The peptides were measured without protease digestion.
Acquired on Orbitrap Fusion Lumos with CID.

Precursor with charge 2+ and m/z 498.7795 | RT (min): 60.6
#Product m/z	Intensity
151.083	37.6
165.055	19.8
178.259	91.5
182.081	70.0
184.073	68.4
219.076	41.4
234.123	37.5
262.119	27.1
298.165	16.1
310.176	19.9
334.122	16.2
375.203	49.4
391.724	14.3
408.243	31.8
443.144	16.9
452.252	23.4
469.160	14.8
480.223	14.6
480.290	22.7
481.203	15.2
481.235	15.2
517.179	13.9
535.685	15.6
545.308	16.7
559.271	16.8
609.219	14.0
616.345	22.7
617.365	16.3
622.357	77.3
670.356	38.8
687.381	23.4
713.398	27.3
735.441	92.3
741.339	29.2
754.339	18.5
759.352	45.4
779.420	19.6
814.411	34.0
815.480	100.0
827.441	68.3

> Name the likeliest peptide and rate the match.
NFLGLAAKY
Estimated confidence: confident
Alternative assignments: nothing close

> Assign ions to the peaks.
182.081: y1
234.123: a2
262.119: b2
310.176: y2
375.203: b3
408.243: b8 2+
452.252: y4
545.308: b5
616.345: b6
622.357: y6
670.356: b7-NH3
687.381: b7
735.441: y7
815.480: b8